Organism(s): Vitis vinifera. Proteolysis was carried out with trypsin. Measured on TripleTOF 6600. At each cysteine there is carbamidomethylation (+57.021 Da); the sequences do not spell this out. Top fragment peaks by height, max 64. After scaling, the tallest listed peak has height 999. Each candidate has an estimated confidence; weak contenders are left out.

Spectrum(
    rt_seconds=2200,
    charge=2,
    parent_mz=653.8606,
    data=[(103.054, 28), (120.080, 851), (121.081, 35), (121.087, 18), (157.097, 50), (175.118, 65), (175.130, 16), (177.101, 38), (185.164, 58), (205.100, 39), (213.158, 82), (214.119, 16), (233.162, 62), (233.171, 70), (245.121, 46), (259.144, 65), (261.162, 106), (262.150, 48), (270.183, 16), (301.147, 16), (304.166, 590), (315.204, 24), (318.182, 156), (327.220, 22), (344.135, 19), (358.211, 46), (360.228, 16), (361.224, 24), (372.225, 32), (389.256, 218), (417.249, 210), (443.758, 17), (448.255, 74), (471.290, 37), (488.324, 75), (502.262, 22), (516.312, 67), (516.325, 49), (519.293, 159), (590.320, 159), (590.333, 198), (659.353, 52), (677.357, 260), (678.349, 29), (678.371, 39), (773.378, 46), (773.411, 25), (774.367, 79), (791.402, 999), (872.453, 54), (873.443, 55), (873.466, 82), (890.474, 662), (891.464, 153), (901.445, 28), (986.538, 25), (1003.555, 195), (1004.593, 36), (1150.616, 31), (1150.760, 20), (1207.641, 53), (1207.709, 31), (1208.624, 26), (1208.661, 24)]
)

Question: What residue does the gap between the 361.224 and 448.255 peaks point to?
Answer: A residue mass of 87.032, that of serine (S), matches the observed gap of 87.031.

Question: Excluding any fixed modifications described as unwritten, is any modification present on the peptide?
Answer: No modification to report.

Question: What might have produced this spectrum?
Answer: VGFLVNSAASVSR
Probability correct: 0.99
Could also be: none

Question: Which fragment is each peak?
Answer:
mz,ion
791.402,y8
120.080,imm F
890.474,y9
304.166,b3
677.357,y7
389.256,a4
417.249,b4
1003.555,y10
519.293,y5
590.320,y6
318.182,int(GFL)
891.464,y9 M+1
261.162,int(FL)
213.158,int(LV)
774.367,y8-NH3
488.324,a5
448.255,y4
516.312,b5
175.118,y1
233.162,int(FL-CO)
185.164,int(LV-CO)
873.443,y9-NH3
872.453,y9-H2O
1207.641,y12
659.353,y7-H2O
157.097,b2
262.150,y2
773.378,y8-H2O
245.121,y2-NH3
678.371,y7 M+1
205.100,int(GF)
177.101,int(GF-CO)
121.081,imm F M+1
1150.616,y11
678.349,y7 M+1
986.538,y10-NH3
361.224,y3
1208.661,y12 M+1
214.119,int(VN)
301.147,int(VNS)
360.228,int(FLV)

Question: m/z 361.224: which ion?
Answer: The m/z 361.224 peak is y3, meaning the last 3 residues (VSR), charge 1+.